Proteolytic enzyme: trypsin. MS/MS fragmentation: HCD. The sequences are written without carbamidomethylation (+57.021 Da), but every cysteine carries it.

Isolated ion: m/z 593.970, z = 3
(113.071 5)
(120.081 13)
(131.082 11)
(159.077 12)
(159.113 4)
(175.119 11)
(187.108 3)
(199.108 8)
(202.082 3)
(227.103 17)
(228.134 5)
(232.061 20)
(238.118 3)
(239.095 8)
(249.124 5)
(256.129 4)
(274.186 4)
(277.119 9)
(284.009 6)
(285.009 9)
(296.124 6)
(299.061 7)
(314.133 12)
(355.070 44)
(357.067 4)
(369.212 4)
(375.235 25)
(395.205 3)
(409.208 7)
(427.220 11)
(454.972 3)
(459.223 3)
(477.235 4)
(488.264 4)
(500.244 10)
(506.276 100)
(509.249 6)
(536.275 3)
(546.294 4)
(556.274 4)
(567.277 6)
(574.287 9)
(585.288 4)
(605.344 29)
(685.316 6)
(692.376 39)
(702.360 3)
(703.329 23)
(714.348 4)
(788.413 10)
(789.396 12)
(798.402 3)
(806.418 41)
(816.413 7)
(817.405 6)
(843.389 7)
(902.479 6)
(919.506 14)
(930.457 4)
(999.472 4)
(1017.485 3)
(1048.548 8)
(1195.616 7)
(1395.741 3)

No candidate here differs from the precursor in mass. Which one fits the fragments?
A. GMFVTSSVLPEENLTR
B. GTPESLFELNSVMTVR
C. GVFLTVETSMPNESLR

GTPESLFELNSVMTVR, option B. Count of matched b and y ions: 1 for A, 14 for B and 2 for C.

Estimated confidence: 0.99
Peak identities:
506.276 → y4+
806.418 → y7+
692.376 → y6+
605.344 → y5+
375.235 → y3+
703.329 → int. PESLFE
227.103 → int. PE
919.506 → y8+
120.081 → Imm-F
789.396 → y7-NH3+
314.133 → int. PES
159.077 → b2+
131.082 → a2+
175.119 → y1+
427.220 → int. PESL
788.413 → y7-H2O+
277.119 → int. FE
574.287 → int. PESLF
199.108 → int. TP
1048.548 → y9+
1195.616 → y10+
843.389 → b8-H2O+
567.277 → b6-H2O+
902.479 → y8-NH3+
296.124 → int. PES-H2O
228.134 → a3+
249.124 → int. FE-CO
488.264 → y4-H2O+
714.348 → b7-H2O+
274.186 → y2+
585.288 → b6+
256.129 → b3+
159.113 → int. SV-CO
477.235 → int. ESLF
1395.741 → y12+
202.082 → int. NS
238.118 → b3-H2O+
187.108 → int. SV